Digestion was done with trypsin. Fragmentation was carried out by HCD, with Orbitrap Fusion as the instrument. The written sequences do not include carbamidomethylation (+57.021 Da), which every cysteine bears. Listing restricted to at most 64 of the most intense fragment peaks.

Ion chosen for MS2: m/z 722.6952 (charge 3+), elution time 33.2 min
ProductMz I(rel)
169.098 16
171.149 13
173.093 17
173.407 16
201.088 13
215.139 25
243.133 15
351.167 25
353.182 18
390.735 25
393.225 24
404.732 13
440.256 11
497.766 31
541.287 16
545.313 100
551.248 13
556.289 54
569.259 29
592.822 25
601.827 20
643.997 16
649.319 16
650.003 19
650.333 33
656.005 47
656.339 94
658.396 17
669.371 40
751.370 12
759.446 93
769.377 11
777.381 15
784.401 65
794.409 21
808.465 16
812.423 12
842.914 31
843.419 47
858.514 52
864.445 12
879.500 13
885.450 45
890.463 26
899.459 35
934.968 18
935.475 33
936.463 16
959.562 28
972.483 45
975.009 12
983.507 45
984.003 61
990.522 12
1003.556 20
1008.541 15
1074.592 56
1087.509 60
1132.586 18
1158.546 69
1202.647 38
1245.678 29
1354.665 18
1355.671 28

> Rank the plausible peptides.
EAPAISKDPVADSTDLYAFR
Certainty: 0.99

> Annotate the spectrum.
y3 = 393.225 | y4 = 556.289 | y5 = 669.371 | y6 = 784.401 | y7 = 885.450 | y8 = 972.483 | y9 = 1087.509 | y10 = 1158.546 | y12 = 1354.665 | y15++ = 842.914 | y16++ = 899.459 | y17++ = 934.968 | y18++ = 983.507 | y18+++ = 656.005 | b2 = 201.088 | b8 = 812.423 | b10 = 1008.541 | b4-H2O = 351.167 | b8-H2O = 794.409 | b10-H2O = 990.522 | a2 = 173.093 | y18+++ iso1 = 656.339 | y15++ iso1 = 843.419 | y17++ iso1 = 935.475 | y18++ iso1 = 984.003 | y12 iso1 = 1355.671
Apparently also in the isolation window: EIQDTVTIPVMAK (2+, m/z 722.89): b2 = 243.133 | y5 = 545.313 | y6 = 658.396 | y7 = 759.446 | y8 = 858.514 | y9 = 959.562 | y10 = 1074.592 | y11 = 1202.647